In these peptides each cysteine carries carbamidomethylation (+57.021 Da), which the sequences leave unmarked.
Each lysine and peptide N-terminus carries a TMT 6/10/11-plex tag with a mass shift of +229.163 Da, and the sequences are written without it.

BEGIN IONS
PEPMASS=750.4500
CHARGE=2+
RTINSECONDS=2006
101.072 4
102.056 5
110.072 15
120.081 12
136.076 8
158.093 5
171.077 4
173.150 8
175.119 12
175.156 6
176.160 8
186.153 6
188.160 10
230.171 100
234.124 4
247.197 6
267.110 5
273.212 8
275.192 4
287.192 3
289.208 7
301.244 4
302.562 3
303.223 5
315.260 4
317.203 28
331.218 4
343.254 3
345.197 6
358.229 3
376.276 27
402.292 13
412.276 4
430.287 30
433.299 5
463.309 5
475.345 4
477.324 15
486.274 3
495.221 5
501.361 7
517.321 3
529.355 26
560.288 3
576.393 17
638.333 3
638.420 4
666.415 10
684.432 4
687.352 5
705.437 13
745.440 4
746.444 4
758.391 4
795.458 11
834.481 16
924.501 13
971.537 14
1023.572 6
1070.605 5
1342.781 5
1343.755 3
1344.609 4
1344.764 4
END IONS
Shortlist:
* SIVHEEVTK [99%]
Modified residues: only the fixed ones
Formula: C61[13C]8H116N14[15N]2O20
Precursor mass error: +6.2 ppm
Matched intensity: 67%
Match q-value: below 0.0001
Protein match: Titin (Ttn, A2ASS6)
Position in protein: 34808-34816
Protein's organism: Mus musculus
Observed mass: 1498.885 Da
Interpreted peaks:
| m/z | ion |
|---|---|
| 102.056 | imm(E) |
| 110.072 | imm(H) |
| 230.171 | intact tag |
| 267.110 | internal HE |
| 289.208 | a(1) |
| 317.203 | b(1) |
| 376.276 | y(1) |
| 402.292 | a(2) |
| 412.276 | b(2)-18 |
| 430.287 | b(2) |
| 477.324 | y(2) |
| 486.274 | y(6)^2 |
| 495.221 | internal VHEE |
| 501.361 | a(3) |
| 529.355 | b(3) |
| 576.393 | y(3) |
| 638.420 | a(4) |
| 666.415 | b(4) |
| 705.437 | y(4) |
| 795.458 | b(5) |
| 834.481 | y(5) |
| 924.501 | b(6) |
| 971.537 | y(6) |
| 1023.572 | b(7) |
| 1070.605 | y(7) |

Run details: The biological material was derived from Mus musculus. Sample details: material: skeletal muscle. Protease: trypsin. For these measurements the instrument was Q Exactive HF.